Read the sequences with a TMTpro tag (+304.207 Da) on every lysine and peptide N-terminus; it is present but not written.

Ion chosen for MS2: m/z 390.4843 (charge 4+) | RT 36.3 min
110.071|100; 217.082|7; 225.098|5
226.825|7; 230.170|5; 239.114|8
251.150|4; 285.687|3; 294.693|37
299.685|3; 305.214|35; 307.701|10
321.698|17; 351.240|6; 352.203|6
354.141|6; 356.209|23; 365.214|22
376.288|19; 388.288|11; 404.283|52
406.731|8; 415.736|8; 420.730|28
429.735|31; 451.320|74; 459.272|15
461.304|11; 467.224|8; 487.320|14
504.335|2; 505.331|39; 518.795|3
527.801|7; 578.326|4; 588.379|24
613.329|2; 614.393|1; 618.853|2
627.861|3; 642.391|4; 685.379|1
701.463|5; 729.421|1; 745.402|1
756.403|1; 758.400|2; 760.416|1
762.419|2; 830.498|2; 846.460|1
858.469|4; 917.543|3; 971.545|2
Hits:
- VTHSEIHK - low, 50%
- VTHSELHK - low, 50%
Neutral mass: 1557.908 Da
Annotated peaks (top candidate):
| m/z | ion |
|---|---|
| 110.07 | imm. H |
| 217.08 | int(SE) |
| 225.10 | int(HS) |
| 239.11 | int(TH) |
| 251.15 | int(IH) |
| 294.69 | y2^2 |
| 305.21 | cleaved tag |
| 321.70 | b3^2 |
| 352.20 | y6^3 |
| 354.14 | int(HSE) |
| 356.21 | b4-18^2 |
| 365.21 | b4^2 |
| 376.29 | a1 |
| 404.28 | b1 |
| 420.73 | b5-18^2 |
| 429.74 | b5^2 |
| 451.32 | y1 |
| 459.27 | y5^2 |
| 467.22 | int(HSEI) |
| 487.32 | b2-18 |
| 505.33 | b2 |
| 518.80 | y6-18^2 |
| 527.80 | y6^2 |
| 578.33 | y7^2 |
| 588.38 | y2 |
| 614.39 | a3 |
| 642.39 | b3 |
| 701.46 | y3 |
| 729.42 | b4 |
| 830.50 | y4 |
| 858.47 | b5 |
| 917.54 | y5 |
| 971.55 | b6 |

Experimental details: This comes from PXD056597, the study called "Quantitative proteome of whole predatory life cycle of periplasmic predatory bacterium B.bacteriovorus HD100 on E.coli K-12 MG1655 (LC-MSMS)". The origin of the sample is Bdellovibrio bacteriovorus HD100. Experimental condition: strain: HD100 and K-12 MG1655; material: cell pellet; genotype: wild type; medium: Ca/HEPES buffer. The proteins had been digested by trypsin. Mass spectrometer: Orbitrap Fusion Lumos.